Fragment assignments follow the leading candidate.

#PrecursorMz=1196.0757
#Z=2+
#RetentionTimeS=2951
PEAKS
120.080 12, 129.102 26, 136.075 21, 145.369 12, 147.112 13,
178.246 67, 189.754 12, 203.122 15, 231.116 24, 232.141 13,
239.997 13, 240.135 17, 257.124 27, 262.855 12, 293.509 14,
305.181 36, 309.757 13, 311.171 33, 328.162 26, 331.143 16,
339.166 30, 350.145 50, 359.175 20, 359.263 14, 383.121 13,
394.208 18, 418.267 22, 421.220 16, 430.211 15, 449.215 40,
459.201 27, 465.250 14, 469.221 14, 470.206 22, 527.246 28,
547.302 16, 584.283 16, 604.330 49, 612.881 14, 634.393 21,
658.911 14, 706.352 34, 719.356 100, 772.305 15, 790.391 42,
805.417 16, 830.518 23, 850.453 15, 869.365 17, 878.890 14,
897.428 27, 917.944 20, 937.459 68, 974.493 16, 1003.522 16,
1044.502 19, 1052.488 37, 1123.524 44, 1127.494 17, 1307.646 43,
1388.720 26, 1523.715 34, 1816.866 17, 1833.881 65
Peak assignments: 147.112 y1 +K; 305.181 y3 +TG; 418.267 y4 +L; 547.302 y5 +E; 604.330 y6 +G; 719.356 y7 +N(deam); 790.391 y8 +A; 937.459 y9 +F; 1052.488 y10 +D; 1123.524 y11 +A; 1307.646 y13 +LA; 1523.715 y15 +TD; 1833.881 y19; 231.116 b2 +VM; 430.211 b4 +AQ; 129.102 y1-H2O; 1816.866 y19-NH3; 469.221 b5-H2O; 470.206 b5-NH3; 203.122 a2; 240.135 internal-APA; 257.124 internal-AQG; 311.171 internal-APAA; 328.162 internal-AQGA; 331.143 internal-MAQ; 527.246 internal-PAAATD; 120.080 imm. F
Potential peptides: {"VMAQGAPAAATDLAADFAN(deam)GELTGK": 0.99}
Mods: deamidation on N19
Molecular formula: C102H163N27O37S
Calculated monoisotopic mass: 2390.1424 Da
Bonds covered: 15 of 24
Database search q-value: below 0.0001
Stretches of unproven order: V1-M2, A3-Q4, G5-A6, P7-A10, T11-D12, L13-A14, T23-G24

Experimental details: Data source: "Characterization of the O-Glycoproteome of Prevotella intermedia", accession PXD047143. Species: Prevotella intermedia ATCC 25611 = DSM 20706. Experimental condition: strain: ATCC 25611. The digestion used trypsin. Run on Orbitrap Fusion Lumos.